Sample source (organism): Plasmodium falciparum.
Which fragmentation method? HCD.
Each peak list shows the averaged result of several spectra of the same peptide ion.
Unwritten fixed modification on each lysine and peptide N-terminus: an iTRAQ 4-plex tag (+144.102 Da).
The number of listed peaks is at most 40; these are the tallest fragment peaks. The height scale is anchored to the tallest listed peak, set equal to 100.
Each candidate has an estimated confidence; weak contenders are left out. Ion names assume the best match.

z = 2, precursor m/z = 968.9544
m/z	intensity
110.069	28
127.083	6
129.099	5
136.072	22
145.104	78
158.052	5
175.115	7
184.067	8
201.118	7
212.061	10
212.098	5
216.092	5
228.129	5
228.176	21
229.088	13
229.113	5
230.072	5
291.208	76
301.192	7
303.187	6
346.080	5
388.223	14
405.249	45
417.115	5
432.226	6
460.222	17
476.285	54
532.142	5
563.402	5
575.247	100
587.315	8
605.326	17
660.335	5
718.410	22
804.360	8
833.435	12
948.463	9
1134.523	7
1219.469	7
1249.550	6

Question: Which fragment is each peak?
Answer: 575.247 b3, 145.104 tag ion, 291.208 y1, 476.285 y3, 405.249 y2, 718.410 y5, 605.326 y4, 460.222 b2, 388.223 y2-NH3, 833.435 y6, 948.463 y7, 587.315 y4-H2O, 1219.469 b9, 201.118 int DI-CO, 1134.523 y9, 303.187 a1, 432.226 a2, 1249.550 y10, 346.080 int DDD, 229.113 int DI, 417.115 int DADD

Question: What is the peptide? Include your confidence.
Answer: WEDIDADDDLEANK
How sure: very high

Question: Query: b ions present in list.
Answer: b2, b3 and b9.

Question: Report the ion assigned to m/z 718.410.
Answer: m/z 718.410 is identified as y5, representing the last 5 residues (LEANK), charge 1+.

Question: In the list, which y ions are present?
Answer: y1, y2, y3, y4, y5, y6, y7, y9 and y10.